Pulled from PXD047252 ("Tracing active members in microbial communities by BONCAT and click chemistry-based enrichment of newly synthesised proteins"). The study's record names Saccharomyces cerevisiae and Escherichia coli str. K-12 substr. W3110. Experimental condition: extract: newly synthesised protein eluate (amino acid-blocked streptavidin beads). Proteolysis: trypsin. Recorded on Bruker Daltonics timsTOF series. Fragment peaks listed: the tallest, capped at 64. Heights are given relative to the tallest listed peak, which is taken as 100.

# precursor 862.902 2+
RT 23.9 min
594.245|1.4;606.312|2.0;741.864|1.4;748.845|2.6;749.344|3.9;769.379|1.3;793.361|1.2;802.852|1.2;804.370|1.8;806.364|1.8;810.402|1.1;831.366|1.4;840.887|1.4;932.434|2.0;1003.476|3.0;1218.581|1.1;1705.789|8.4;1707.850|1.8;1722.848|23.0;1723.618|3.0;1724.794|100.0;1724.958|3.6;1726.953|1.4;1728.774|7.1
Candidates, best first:
  LDSYDKAYYVGTDSK, probability 90%
Mods: none
Chemical formula: C77H113N17O28
Calculated mass: 1723.7941 Da
Share of listed intensity explained: 11%
Backbone bonds with an ion: 8 of 14
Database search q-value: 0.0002
Protein: D-galactose/methyl-galactoside binding periplasmic protein MglB (mglB, P0AEE5)
Location: 122-136
Species: Escherichia coli
Order not shown by the fragments: S3-D5, G11-K15
Fragment matches: 594.25 is b5, 606.31 is y6, 748.85 is y13^2, 749.34 is y13^2 isotope, 769.38 is y7, 793.36 is b7, 806.36 is y14^2, 932.43 is y8, 1003.48 is y9, 1218.58 is b10